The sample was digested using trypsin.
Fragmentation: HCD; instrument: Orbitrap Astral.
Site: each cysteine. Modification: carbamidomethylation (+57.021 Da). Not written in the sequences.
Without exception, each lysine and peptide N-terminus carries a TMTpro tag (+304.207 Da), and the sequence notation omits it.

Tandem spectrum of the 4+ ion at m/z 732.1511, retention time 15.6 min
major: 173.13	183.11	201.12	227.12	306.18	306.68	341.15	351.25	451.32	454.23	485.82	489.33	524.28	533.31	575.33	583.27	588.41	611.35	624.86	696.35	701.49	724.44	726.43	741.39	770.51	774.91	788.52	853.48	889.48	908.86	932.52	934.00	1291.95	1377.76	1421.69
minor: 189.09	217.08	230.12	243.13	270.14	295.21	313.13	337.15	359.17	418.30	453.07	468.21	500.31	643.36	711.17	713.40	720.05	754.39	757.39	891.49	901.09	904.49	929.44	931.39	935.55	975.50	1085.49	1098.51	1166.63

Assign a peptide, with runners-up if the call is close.
IAVLSLSEMEPQDLELELCK, confident

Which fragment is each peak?
ion	m/z
y2 2+	306.18
internal-PQD	341.15
b1	418.30
y1	451.32
internal-PQDL	454.23
b2	489.33
internal-PQDLE	583.27
b3	588.41
y2	611.35
internal-PQDLEL	696.35
b4	701.49
y3	724.44
b5-H2O	770.51
y10 2+	774.91
b5	788.52
y4	853.48
b10	1377.76

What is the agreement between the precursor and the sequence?
Calculated m/z 732.1507 implies an error of +0.6 ppm.